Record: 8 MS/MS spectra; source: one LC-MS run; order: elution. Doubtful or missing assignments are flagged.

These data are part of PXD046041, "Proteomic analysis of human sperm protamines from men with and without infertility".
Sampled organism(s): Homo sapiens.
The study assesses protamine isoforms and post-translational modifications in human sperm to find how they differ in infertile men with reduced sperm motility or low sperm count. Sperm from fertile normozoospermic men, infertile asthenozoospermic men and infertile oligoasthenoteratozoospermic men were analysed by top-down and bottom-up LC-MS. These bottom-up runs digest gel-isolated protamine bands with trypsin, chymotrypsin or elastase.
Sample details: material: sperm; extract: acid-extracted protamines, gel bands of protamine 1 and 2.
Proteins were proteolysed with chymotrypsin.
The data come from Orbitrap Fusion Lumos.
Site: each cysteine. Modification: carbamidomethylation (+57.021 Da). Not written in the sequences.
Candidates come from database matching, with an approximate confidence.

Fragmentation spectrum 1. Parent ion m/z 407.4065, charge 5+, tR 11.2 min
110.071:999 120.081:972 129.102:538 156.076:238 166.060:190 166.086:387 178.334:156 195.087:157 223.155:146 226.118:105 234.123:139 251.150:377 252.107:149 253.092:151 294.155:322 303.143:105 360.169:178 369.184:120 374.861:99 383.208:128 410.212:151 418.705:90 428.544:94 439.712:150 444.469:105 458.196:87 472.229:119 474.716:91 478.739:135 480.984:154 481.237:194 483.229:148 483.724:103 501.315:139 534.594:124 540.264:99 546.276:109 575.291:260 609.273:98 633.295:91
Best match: LHNKQEGRDHDKSKGHF [probable, 90%]
Mass error: -1.3 ppm | Protein match: Semenogelin-1 (SEMG1, P04279) | Protein's organism: Homo sapiens | Residues whose order the peaks leave open: L1-H2, N3-E6, G7-K12, S13-K14
Peak labels: {"y1": 166.086, "y2": 303.143, "y3": 360.169, "y5": 575.291, "y11^3": 428.544, "b2": 251.150, "a2": 223.155, "internal GH": 195.087, "internal HN": 252.107, "internal DH": 253.092, "internal SKGH": 410.212, "internal EGRD": 458.196, "imm H": 110.071, "imm F": 120.081}

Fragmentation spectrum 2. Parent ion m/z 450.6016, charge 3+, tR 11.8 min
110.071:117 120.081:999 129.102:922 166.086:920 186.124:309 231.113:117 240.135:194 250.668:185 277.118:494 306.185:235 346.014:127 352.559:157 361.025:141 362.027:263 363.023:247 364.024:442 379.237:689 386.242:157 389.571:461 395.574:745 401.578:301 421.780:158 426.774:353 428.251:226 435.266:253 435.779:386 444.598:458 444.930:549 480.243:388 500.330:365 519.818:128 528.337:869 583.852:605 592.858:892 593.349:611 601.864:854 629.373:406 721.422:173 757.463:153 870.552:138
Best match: RKSKEKIGKEF [probable, 95%]
Mass error: +0.2 ppm | Protein match: Cathelicidin antimicrobial peptide (CAMP, P49913) | Protein's organism: Homo sapiens | Residues whose order the peaks leave open: R1-K4, G8-K9
Peak labels: {"y1": 166.086, "y4": 480.243, "y6": 721.422, "b4": 500.330, "b4^2": 250.668, "b5": 629.373, "b6": 757.463, "b6^2": 379.237, "b7": 870.552, "b7^2": 435.779, "b9^2": 528.337, "b10^2": 592.858, "y2-H2O": 277.118, "b5-H2O^2": 306.185, "b7-H2O^2": 426.774, "b10-H2O^2": 583.852, "precursor-H2O^3": 444.598, "precursor-NH3^3": 444.930, "internal GK": 186.124, "internal KEK": 386.242, "internal EKIG": 428.251, "imm F": 120.081}

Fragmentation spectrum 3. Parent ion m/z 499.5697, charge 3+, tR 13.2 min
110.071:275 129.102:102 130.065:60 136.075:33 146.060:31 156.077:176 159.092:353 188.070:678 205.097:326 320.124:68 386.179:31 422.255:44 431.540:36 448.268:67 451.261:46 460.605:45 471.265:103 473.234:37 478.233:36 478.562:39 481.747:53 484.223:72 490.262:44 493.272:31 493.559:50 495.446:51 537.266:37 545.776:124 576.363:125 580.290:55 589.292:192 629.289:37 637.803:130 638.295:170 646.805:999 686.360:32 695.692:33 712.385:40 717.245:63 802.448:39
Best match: RYKKPECQSDW [confident, 99%]
Mass error: -0.4 ppm | Protein match: Antileukoproteinase (SLPI, P03973) | Protein's organism: Homo sapiens | Residues whose order the peaks leave open: R1-K3, P5-E6
Peak labels: {"y1": 205.097, "y2": 320.124, "b3": 448.268, "b4": 576.363, "b6": 802.448, "b7^2": 481.747, "b8^2": 545.776, "b9^2": 589.292, "b10^2": 646.805, "b7-NH3^2": 473.234, "b8-NH3^2": 537.266, "b9-H2O^2": 580.290, "b10-H2O^2": 637.803, "b10-NH3^2": 638.295, "internal PECQSD": 717.245, "imm Y": 136.075, "imm W": 159.092}

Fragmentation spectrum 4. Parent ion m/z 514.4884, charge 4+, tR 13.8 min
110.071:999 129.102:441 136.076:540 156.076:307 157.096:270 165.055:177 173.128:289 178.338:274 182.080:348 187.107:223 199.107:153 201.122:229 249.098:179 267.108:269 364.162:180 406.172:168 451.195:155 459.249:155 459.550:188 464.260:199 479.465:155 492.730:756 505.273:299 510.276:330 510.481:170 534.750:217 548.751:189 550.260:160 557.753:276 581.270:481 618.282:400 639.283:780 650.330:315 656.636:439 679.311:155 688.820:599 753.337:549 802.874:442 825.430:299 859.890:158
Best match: SPEHVEVYERTHGQSHY [confident, 99%]
Mass error: +0.1 ppm | Protein match: Protamine-2 (PRM2, P04554) | Protein's organism: Homo sapiens | Residues whose order the peaks leave open: P2-E3, E9-Q14, S15-H16
Peak labels: {"y1": 182.080, "y3": 406.172, "y9^2": 557.753, "y10^2": 639.283, "y11^2": 688.820, "y11^3": 459.550, "y12^2": 753.337, "y13^2": 802.874, "y14^3": 581.270, "y16^3": 656.636, "y16^4": 492.730, "b4": 451.195, "b5": 550.260, "b6": 679.311, "y9-H2O^2": 548.751, "b15-H2O^2": 859.890, "a2": 157.096, "internal EH-H2O": 249.098, "internal EH": 267.108, "internal PEH": 364.162, "imm H": 110.071, "imm Y": 136.076}

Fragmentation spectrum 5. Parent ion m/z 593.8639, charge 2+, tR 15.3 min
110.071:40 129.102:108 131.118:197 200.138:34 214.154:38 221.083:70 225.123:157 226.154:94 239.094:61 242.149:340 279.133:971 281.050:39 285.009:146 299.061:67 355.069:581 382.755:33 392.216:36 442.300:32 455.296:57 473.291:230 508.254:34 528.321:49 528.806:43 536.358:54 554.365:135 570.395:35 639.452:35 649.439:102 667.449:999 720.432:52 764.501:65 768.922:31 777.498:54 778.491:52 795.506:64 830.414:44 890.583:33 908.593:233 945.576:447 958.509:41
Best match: IQPKTKVIPY [probable, 90%]
Mass error: +0.9 ppm | Protein match: Alpha-S2-casein (CSN1S2, P02663) | Protein's organism: Bos taurus | Residues whose order the peaks leave open: I1-Q2, P3-K4, T5-V7, P9-Y10
Peak labels: {"y2": 279.133, "y3": 392.216, "y6": 720.432, "y8": 945.576, "y8^2": 473.291, "b2": 242.149, "b7": 795.506, "b8": 908.593, "y9-H2O^2": 528.321, "y9-NH3^2": 528.806, "b2-NH3": 225.123, "b7-H2O": 777.498, "b8-H2O": 890.583, "a2": 214.154, "internal PK": 226.154, "internal TKVI": 442.300, "internal PKTK": 455.296, "internal PKTKV": 554.365, "internal PKTKVI": 667.449}

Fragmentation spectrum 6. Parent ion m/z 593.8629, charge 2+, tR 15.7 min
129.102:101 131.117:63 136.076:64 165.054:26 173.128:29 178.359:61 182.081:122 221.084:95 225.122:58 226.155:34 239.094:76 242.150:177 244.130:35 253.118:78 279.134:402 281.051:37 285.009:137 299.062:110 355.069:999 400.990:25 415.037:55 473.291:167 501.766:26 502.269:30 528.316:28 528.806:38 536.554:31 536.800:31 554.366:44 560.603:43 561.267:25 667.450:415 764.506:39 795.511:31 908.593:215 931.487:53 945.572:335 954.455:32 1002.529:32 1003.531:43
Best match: IQPKTKVIPY [likely, 80%]
Peak labels: {"y1": 182.081, "y2": 279.134, "y8": 945.572, "y8^2": 473.291, "b2": 242.150, "b7": 795.511, "b8": 908.593, "y9-H2O^2": 528.316, "y9-NH3^2": 528.806, "b2-NH3": 225.122, "internal PKTKV": 554.366, "internal PKTKVI": 667.450, "imm Y": 136.076}

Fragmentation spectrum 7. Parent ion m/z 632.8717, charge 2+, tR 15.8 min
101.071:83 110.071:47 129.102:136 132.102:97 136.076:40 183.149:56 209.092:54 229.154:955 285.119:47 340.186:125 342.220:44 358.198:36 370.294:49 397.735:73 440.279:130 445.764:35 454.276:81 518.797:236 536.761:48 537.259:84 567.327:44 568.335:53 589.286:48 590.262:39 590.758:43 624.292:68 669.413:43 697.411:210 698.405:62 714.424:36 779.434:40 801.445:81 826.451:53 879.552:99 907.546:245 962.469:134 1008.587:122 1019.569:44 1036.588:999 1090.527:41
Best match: GKRINQPIEPL [confident, 98%]
Mass error: -0.8 ppm | Protein match: Cilia- and flagella-associated protein 90 (CFAP90, A4QMS7) | Protein's organism: Homo sapiens | Residues whose order the peaks leave open: G1-R3, I4-Q6
Peak labels: {"y1": 132.102, "y2": 229.154, "y3": 358.198, "y5": 568.335, "b3": 342.220, "b6": 697.411, "b7^2": 397.735, "b8": 907.546, "b8^2": 454.276, "b9": 1036.588, "b9^2": 518.797, "b10^2": 567.327, "y3-H2O": 340.186, "b8-NH3^2": 445.764, "b9-NH3": 1019.569, "a6": 669.413, "a8": 879.552, "a9": 1008.587, "imm Q": 101.071}

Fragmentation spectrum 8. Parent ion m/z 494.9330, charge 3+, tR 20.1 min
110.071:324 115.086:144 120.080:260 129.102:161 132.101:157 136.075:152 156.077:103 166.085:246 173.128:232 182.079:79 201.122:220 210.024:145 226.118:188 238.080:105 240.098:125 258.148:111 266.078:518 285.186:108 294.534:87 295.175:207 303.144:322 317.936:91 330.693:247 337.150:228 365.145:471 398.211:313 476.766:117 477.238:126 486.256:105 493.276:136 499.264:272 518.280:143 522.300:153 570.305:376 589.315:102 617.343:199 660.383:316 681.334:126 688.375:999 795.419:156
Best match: VFRDVAPQAPVHF [confident, 98%]
Mass error: -0.5 ppm | Protein match: Adenosine 5'-monophosphoramidase HINT2 (HINT2, Q9BX68) | Protein's organism: Homo sapiens | Residues whose order the peaks leave open: V1-D4, P7-Q8, P10-V11
Peak labels: {"y1": 166.085, "y2": 303.144, "y4": 499.264, "y5": 570.305, "y7": 795.419, "y7^2": 398.211, "b4": 518.280, "b5": 617.343, "b6": 688.375, "y6-NH3": 681.334, "a6": 660.383, "internal PQ": 226.118, "internal PQAPV": 493.276, "imm H": 110.071, "imm F": 120.080}